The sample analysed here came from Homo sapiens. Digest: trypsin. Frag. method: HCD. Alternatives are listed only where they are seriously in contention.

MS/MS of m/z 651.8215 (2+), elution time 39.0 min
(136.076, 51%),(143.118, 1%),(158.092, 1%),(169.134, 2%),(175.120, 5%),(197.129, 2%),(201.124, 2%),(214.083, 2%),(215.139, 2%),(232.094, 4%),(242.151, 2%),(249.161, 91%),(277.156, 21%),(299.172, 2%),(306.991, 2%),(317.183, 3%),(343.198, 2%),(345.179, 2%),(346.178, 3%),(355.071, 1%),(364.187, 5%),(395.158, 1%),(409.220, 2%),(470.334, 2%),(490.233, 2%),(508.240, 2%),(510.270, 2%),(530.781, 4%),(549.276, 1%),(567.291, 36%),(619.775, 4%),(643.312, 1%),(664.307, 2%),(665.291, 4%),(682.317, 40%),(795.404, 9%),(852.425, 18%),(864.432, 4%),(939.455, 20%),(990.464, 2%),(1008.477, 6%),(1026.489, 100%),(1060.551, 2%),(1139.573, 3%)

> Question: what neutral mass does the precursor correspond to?
That works out to 1301.628 Da: (m/z − 1.00728) × 2.

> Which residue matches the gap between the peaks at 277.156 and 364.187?
Observed 87.031, residue mass 87.032, matched to serine (S).

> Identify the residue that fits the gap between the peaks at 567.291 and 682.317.
Gap 115.026: aspartate (D), residue mass 115.027.

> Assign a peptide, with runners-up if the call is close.
YISSGLDGTSFR (confidence 99%)

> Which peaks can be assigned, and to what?
175.120 y1, 409.220 y3, 510.270 y4, 567.291 y5, 682.317 y6, 795.404 y7, 852.425 y8, 939.455 y9, 1026.489 y10, 1139.573 y11, 277.156 b2, 364.187 b3, 508.240 b5, 158.092 y1-NH3, 549.276 y5-H2O, 664.307 y6-H2O, 665.291 y6-NH3, 1008.477 y10-H2O, 346.178 b3-H2O, 490.233 b5-H2O, 249.161 a2, 643.312 p-NH3^2+, 201.124 internal IS, 214.083 internal SSG-H2O, 232.094 internal SSG, 345.179 internal ISSG, 136.076 imm. Y

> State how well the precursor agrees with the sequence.
Calculation gives m/z 651.8199, hence an error of +2.5 ppm.

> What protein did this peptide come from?
E3 ubiquitin-protein ligase Arkadia (RNF111, Q6ZNA4), residues 862 to 873.

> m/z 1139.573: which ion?
m/z 1139.573: y11, the last 11 residues (ISSGLDGTSFR), charge 1+.

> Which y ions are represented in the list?
y1, y3, y4, y5, y6, y7, y8, y9, y10 and y11.